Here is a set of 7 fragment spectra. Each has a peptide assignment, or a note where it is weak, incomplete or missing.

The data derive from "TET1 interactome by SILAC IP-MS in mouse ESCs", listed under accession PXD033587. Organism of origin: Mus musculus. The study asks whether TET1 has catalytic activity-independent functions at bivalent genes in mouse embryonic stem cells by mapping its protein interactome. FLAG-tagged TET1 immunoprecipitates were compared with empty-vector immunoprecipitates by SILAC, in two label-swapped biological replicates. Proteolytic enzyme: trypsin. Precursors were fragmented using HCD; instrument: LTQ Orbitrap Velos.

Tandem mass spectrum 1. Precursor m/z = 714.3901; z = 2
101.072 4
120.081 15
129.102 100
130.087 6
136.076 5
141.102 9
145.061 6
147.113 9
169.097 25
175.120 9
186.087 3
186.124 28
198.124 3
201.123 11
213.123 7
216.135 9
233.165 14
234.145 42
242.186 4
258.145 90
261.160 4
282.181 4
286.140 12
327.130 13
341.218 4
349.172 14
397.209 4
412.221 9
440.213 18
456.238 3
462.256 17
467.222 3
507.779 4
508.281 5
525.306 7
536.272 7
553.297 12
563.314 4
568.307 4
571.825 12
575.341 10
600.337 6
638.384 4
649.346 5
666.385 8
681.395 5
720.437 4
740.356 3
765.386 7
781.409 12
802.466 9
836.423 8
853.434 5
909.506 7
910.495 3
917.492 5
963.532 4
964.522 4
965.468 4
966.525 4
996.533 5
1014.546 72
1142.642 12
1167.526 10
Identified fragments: y1-H2O 129.102 | y1-NH3 130.087 | a1 145.061 | y1 147.113 | y2-H2O 216.135 | y2 234.145 | IK internal 242.186 | a2 258.145 | b2 286.140 | PDN internal 327.130 | NLL internal 341.218 | y3 349.172 | b3-NH3 397.209 | PDNL internal 440.213 | y4 462.256 | y9(2+) 507.779 | y9(2+) iso1 508.281 | PDNLL internal 553.297 | y10-NH3(2+) 563.314 | y10(2+) 571.825 | y5 575.341 | PDNLLL internal 666.385 | b6 740.356 | y7 802.466 | b7 853.434 | y8 917.492 | b8 966.525 | y9-H2O 996.533 | y9 1014.546 | y10 1142.642
Leading candidate: (+57.02)-DIKPDNLLLDSK, 50% or D(+57.02)IKPDNLLLDSK, 20% or another sequence or form, 30%

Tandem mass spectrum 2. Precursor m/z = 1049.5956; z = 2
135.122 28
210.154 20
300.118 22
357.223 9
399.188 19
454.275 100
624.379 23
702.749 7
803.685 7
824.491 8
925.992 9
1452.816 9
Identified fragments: y1-H2O 135.122 | y2 210.154 | PSD internal 300.118 | y3 357.223 | PSDV internal 399.188 | y4 454.275 | y6 624.379 | y8 824.491 | y18(2+) 925.992 | y14 1452.816
Leading candidate: K(+6.02)LPSDVTEGEVISLGLPFGK(+6.02), 90%
PTMs: a heavy SILAC label on K1 and a heavy SILAC label on K20; Species: Mus musculus

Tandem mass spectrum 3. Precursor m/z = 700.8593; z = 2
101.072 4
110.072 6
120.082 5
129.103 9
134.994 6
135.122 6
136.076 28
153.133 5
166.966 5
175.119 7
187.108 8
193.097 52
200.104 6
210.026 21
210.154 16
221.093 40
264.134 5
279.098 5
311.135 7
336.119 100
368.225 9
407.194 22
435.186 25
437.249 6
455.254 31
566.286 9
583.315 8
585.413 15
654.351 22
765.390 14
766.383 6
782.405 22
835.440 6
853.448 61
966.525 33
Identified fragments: imm(Q) 101.072 | y1-H2O 135.122 | imm(Y) 136.076 | y1 153.133 | a2 193.097 | AQ internal 200.104 | y2 210.154 | b2 221.093 | YD internal 279.098 | b3 336.119 | y4 368.225 | a4 407.194 | b4 435.186 | y5-H2O 437.249 | y5 455.254 | y6-NH3 566.286 | y6 583.315 | y7 654.351 | y8-NH3 765.390 | y8 782.405 | y9-H2O 835.440 | y9 853.448 | y10 966.525
Leading candidate: GYDVIAQAQSGTGK(+6.02), 99%
PTMs: a heavy SILAC label on K14

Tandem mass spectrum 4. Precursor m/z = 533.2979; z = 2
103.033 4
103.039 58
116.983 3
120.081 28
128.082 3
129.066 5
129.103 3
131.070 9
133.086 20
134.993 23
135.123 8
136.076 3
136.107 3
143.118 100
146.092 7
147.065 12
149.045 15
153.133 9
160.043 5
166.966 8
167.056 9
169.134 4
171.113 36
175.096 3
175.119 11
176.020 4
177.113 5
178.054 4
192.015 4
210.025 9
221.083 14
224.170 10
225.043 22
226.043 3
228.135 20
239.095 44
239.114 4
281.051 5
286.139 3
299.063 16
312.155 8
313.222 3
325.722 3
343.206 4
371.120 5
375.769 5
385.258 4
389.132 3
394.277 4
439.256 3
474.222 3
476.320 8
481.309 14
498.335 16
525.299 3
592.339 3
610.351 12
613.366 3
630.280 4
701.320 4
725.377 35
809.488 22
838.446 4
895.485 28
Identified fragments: y1-H2O 135.123 | y1-NH3 136.107 | a2 143.118 | y1 153.133 | b2 171.113 | y2 224.170 | b3 228.135 | GLD internal 286.139 | DESG internal 389.132 | y4 394.277 | y5 481.309 | y6-H2O 592.339 | y6 610.351 | y7 725.377 | y9 895.485
Leading candidate: GLGLDESGLAK(+6.02), 99%
PTMs: a heavy SILAC label on K11; Species: Mus musculus

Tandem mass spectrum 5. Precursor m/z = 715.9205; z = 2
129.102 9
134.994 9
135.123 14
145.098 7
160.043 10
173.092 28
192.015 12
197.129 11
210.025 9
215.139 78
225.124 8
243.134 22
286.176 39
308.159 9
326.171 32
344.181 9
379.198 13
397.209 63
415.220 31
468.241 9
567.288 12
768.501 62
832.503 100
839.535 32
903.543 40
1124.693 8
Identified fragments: y1-H2O 135.123 | TA-CO internal 145.098 | TA internal 173.092 | a2 215.139 | b2-H2O 225.124 | b2 243.134 | ITA internal 286.176 | b3-H2O 326.171 | b3 344.181 | b4-H2O 397.209 | b4 415.220 | PSTM(+15.99)K(+6.02) internal 567.288 | y7-CH4SO 768.501 | y7 832.503 | y8 903.543
Leading candidate: EITALAPSTM(+15.99)K(+6.02)IK(+6.02), 90%
PTMs: oxidation on M10, a heavy SILAC label on K11 and a heavy SILAC label on K13

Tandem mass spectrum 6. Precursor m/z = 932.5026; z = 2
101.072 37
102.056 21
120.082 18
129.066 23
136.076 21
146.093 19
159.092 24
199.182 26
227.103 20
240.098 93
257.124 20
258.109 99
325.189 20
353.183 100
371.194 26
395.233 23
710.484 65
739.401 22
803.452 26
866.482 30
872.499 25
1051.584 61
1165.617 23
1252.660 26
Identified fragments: imm(Q) 101.072 | a1 102.056 | imm(F) 120.082 | b2-H2O 240.098 | b2 258.109 | b3-H2O 353.183 | b3 371.194 | y4 395.233 | y10 1051.584 | y11 1165.617 | y12 1252.660
Leading candidate: EQLLQSNPVLEAFGNAK(+6.02), 90%
PTMs: a heavy SILAC label on K17

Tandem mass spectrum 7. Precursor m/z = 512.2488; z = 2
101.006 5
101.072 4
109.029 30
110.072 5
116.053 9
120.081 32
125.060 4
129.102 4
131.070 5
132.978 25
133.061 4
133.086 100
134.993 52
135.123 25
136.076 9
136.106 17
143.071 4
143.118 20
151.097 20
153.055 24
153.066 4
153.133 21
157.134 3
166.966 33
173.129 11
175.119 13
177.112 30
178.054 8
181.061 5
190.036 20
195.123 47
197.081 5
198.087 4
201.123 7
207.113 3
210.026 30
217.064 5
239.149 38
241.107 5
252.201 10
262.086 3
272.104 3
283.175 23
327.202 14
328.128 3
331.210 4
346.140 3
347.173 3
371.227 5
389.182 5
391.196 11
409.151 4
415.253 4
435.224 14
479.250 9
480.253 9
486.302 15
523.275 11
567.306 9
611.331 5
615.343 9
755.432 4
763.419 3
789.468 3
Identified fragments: imm(F) 120.081 | y1-H2O 135.123 | y1-NH3 136.106 | y1 153.133 | b2-CH4SO 198.087 | y2 252.201 | b2 262.086 | b3 409.151 | p-CH4SO(2+) 480.253 | y4 486.302 | y5 615.343
Leading candidate: M(+15.99)NFESFVK(+6.02), 65% or another sequence or form, 35%